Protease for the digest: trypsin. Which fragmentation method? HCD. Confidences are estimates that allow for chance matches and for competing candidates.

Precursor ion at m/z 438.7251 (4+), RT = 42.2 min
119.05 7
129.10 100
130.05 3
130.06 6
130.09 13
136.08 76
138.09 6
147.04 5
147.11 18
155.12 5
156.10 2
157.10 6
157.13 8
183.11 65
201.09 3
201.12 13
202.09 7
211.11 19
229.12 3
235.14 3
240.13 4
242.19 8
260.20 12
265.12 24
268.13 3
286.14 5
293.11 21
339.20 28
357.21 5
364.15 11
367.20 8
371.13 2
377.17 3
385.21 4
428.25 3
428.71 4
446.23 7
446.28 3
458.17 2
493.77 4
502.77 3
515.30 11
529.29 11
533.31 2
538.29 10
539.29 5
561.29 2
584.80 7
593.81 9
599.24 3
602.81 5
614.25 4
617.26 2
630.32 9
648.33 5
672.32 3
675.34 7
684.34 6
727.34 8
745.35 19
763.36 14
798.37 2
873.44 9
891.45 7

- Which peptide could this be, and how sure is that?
  EVGVYEALKDDSWLK
Conf.: 0.99

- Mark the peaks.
  129.10: y1-H2O
136.08: imm Y
265.12: internal YE-CO
293.11: internal YE
745.35: y6-H2O
211.11: b2-H2O
147.11: y1
763.36: y6
201.12: a2
130.09: y1-NH3
260.20: y2
364.15: internal YEA
529.29: y9-H2O 2+
515.30: y4-H2O
538.29: y9 2+
593.81: y10-H2O 2+
630.32: y5-H2O
873.44: y7-H2O
367.20: b4-H2O
242.19: y2-H2O
446.23: y7 2+
891.45: y7
675.34: y11-H2O 2+
684.34: y11 2+
157.10: internal VG
357.21: a4
602.81: y10 2+
286.14: b3
648.33: y5
493.77: y8-H2O 2+
385.21: b4
502.77: y8 2+
268.13: b3-H2O
201.09: internal EA
229.12: b2
446.28: y3
533.31: y4